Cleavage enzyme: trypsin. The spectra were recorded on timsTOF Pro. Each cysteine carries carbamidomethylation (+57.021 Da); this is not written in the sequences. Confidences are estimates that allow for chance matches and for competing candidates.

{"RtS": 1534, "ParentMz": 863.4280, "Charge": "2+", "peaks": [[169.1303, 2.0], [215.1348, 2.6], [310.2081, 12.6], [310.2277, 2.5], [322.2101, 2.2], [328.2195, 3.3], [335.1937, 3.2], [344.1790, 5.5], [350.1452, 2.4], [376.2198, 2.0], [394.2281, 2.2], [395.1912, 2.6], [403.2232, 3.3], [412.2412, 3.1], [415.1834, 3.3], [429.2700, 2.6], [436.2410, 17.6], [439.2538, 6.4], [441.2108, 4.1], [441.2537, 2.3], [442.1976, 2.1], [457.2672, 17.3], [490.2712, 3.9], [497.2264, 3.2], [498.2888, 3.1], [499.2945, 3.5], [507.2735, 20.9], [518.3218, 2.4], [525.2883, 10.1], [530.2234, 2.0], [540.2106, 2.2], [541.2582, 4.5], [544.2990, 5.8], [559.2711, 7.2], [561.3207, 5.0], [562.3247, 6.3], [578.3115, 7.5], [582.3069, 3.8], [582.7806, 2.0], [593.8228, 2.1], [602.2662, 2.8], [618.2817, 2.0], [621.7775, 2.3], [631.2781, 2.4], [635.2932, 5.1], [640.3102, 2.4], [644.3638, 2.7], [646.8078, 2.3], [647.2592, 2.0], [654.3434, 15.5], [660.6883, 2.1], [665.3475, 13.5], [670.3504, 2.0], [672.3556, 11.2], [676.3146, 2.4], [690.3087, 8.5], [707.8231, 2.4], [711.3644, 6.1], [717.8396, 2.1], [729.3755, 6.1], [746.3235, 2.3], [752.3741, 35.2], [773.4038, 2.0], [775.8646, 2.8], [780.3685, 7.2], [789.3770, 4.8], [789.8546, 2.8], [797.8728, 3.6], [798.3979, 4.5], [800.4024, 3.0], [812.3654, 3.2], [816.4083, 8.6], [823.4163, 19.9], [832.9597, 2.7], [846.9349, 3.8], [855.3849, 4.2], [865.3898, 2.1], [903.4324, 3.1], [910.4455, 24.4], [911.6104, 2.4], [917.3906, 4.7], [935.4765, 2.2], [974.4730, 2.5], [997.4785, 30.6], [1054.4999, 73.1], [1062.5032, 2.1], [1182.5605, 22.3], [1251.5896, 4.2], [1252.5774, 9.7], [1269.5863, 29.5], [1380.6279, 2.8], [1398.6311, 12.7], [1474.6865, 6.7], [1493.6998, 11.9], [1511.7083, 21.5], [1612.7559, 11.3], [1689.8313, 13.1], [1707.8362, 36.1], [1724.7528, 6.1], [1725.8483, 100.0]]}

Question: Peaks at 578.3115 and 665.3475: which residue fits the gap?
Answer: The step is 87.0360; serine (S) has residue mass 87.0320 and matches it.

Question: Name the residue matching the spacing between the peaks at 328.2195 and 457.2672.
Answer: The gap comes to 129.0477. The residue that fits is glutamate (E), residue mass 129.0426.

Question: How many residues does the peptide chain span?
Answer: The peptide has 18 residues.

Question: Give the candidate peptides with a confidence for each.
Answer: LTLESQGSSASSAATTSK
Confidence: almost certain, 99%

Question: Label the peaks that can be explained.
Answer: {"215.1348": "b2", "310.2081": "b3-H2O", "328.2195": "b3", "335.1937": "y3", "344.1790": "int(TLE)", "429.2700": "a4", "436.2410": "y4", "439.2538": "b4-H2O", "457.2672": "b4", "507.2735": "y5", "544.2990": "b5", "578.3115": "y6", "582.7806": "y13-H2O²⁺", "635.2932": "y14²⁺", "644.3638": "a6", "654.3434": "b6-H2O", "665.3475": "y7", "672.3556": "b6", "711.3644": "b7-H2O", "729.3755": "b7", "752.3741": "y8", "797.8728": "y17-H2O²⁺", "798.3979": "b8-H2O", "816.4083": "b8", "823.4163": "y9", "903.4324": "b9", "910.4455": "y10", "974.4730": "b10", "997.4785": "y11", "1054.4999": "y12", "1182.5605": "y13", "1251.5896": "y14-H2O", "1252.5774": "y14-NH3", "1269.5863": "y14", "1380.6279": "y15-H2O", "1398.6311": "y15", "1474.6865": "b16-H2O", "1493.6998": "y16-H2O", "1511.7083": "y16", "1612.7559": "y17", "1725.8483": "precursor"}

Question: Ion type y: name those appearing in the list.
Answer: y3, y4, y5, y6, y7, y8, y9, y10, y11, y12, y13, y14, y15, y16 and y17.